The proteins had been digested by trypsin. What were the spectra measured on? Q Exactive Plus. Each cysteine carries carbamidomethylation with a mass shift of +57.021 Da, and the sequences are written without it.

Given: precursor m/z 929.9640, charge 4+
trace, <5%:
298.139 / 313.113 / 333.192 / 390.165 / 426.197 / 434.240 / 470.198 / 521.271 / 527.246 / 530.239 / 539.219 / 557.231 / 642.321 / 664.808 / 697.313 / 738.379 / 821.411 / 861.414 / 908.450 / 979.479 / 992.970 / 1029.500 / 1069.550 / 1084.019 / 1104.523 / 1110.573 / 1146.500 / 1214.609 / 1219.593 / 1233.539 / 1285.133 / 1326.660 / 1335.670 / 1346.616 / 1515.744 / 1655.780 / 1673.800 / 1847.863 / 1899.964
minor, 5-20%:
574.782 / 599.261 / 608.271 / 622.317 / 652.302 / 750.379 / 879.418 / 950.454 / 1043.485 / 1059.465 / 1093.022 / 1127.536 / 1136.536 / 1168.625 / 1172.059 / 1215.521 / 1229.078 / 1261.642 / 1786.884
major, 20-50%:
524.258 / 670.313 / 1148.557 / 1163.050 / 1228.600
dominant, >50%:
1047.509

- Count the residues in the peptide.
  The peptide is 35 residues long.

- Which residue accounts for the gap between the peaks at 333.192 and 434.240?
  A gap of 101.048 fits threonine (T), residue mass 101.048.

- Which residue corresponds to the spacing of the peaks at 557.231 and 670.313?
  The peaks are 113.082 apart, matching leucine or isoleucine (L/I) with residue mass 113.084.

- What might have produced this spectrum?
  GSTSHSLPYESSISTALEHTVSALLTPAEQTSTWK [very strong]

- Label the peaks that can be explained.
  333.192 -> y2 | 434.240 -> y3 | 521.271 -> y4 | 622.317 -> y5 | 750.379 -> y6 | 879.418 -> y7 | 950.454 -> y8 | 1047.509 -> y9 | 524.258 -> y9 2+ | 1148.557 -> y10 | 574.782 -> y10 2+ | 1261.642 -> y11 | 1786.884 -> y33 2+ | 470.198 -> b5 | 557.231 -> b6 | 670.313 -> b7 | 1059.465 -> b10 | 530.239 -> b10 2+ | 1146.500 -> b11 | 1233.539 -> b12 | 1346.616 -> b13 | 1847.863 -> b18 | 992.970 -> b19 2+ | 1043.485 -> b20 2+ | 1093.022 -> b21 2+ | 1136.536 -> b22 2+ | 1172.059 -> b23 2+ | 1228.600 -> b24 2+ | 1285.133 -> b25 2+ | 1335.670 -> b26 2+ | 861.414 -> y7-H2O | 1029.500 -> y9-H2O | 539.219 -> b6-H2O | 652.302 -> b7-H2O | 1215.521 -> b12-H2O | 608.271 -> b12-H2O 2+ | 664.808 -> b13-H2O 2+ | 1084.019 -> b21-H2O 2+ | 1127.536 -> b22-H2O 2+ | 1163.050 -> b23-H2O 2+ | 1219.593 -> b24-H2O 2+ | 1326.660 -> b26-H2O 2+ | 642.321 -> a7 | 298.139 -> int. PAE | 390.165 -> int. PYE | 426.197 -> int. PAEQ | 527.246 -> int. PAEQT

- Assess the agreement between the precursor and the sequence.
  The m/z calculates to 929.9627, so the error is +1.4 ppm.

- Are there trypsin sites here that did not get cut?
  No missed sites.